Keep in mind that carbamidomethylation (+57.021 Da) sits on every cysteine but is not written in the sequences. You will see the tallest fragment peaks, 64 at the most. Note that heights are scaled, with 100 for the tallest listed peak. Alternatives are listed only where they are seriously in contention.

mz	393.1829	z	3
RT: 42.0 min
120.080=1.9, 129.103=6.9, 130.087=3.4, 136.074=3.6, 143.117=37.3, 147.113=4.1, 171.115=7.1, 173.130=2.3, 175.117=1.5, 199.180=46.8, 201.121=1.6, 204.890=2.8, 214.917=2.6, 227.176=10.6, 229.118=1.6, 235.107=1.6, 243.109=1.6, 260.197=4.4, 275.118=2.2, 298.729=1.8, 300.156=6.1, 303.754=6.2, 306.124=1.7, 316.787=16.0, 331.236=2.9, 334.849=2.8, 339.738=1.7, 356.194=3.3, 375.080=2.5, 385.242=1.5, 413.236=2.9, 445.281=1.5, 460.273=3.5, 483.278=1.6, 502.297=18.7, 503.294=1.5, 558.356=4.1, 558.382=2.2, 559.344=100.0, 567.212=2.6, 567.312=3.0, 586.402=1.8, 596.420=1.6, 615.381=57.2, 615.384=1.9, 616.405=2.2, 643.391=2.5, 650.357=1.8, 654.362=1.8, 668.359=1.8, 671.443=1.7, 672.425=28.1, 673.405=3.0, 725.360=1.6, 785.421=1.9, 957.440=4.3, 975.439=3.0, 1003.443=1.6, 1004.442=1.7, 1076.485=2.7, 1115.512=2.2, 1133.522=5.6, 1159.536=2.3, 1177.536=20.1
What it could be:
* TTVGVDGSLYK with a calcium ion in place of two protons (+37.947 Da) (unlocalised) | outside chance, 35%
What each peak is:
- 147.113: y1+
- 567.312: y5+
- 975.439: y9+
- 1076.485: y10+
- 129.103: y1-H2O+
- 130.087: y1-NH3+
- 957.440: y9-H2O+
- 1177.536: parent+
- 136.074: imm. Y

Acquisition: The study covers Pan troglodytes and Pongo pygmaeus. Experimental condition: material: sperm cells. For digestion, trypsin was used. Spectra were acquired on Orbitrap Fusion.